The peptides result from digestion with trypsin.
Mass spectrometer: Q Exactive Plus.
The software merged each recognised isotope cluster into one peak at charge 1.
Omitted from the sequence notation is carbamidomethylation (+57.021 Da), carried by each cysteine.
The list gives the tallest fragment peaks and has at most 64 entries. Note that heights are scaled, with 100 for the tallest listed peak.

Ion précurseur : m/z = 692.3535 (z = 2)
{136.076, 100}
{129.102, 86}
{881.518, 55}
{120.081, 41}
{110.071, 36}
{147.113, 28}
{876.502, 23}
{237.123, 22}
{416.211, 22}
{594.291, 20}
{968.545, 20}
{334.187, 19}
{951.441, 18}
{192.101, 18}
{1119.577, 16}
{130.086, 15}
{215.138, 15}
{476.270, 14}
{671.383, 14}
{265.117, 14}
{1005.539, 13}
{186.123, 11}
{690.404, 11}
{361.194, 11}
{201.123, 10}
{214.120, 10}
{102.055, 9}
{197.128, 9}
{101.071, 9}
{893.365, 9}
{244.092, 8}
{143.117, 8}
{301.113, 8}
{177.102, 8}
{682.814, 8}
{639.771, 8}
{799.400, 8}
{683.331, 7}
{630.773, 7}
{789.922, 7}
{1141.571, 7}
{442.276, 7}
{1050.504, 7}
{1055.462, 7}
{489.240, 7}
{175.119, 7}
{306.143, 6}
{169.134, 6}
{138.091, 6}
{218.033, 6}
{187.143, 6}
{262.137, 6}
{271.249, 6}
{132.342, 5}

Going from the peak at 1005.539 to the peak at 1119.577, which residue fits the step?
Peak-to-peak difference 114.038; matches asparagine (N), residue mass 114.043.

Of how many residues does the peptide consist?
It contains 12 residues.

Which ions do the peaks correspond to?
102.06 = immonium E, 129.10 = y1-H2O, 130.09 = y1-NH3, 136.08 = immonium Y, 147.11 = y1, 237.12 = a2, 262.14 = y2, 265.12 = b2, 476.27 = y4, 690.40 = y6, 876.50 = y8, 1005.54 = y9, 1119.58 = y10

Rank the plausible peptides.
YTNESVTLTLDK
Certainty: almost certain

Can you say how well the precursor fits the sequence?
The calculated m/z comes out at 692.3537, for an error of -0.3 ppm.

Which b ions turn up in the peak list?
b2.

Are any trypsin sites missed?
No missed sites.

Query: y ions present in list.
y1, y2, y4, y6, y8, y9 and y10.